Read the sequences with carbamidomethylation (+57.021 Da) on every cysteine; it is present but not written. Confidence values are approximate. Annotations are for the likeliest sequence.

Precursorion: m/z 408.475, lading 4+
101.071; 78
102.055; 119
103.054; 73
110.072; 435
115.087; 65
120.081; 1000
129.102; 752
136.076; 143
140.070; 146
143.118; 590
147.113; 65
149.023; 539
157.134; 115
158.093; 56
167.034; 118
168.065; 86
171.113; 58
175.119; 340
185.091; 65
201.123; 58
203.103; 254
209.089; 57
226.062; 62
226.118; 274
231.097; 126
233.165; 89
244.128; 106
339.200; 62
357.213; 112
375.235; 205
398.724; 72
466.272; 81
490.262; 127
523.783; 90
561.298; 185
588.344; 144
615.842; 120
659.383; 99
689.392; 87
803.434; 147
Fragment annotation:
  175.119 y1
  375.235 y3
  490.262 y4
  561.298 y5
  689.392 y6
  803.434 y7
  466.272 y8^2+
  523.783 y9^2+
  615.842 y11^2+
  171.113 b2
  158.093 y1-17
  143.118 a2
  357.213 int IDK
  102.055 Imm-E
Peptide call: GLTEAIDKNKADLSR, confident, 99%
PTMs: none
Intensity explained: 31%
Backbone bonds with an ion: 10 of 14
Organism: Homo sapiens

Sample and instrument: Material from Homo sapiens was analysed. Proteome study of primary human endothelial cells and fibroblasts activated with interleukin 1-beta, fractionated into secreted, cytoplasmic and nuclear proteins to define cell type-specific inflammatory signatures. This dataset holds the cytoplasmic fraction of stimulated dermal fibroblasts only. Sample details: material: primary fibroblasts; treatment: interleukin 1-beta; extract: cytoplasmic fraction; method: Q Exactive, data-dependent, label-free. Ion dissociation was performed by HCD.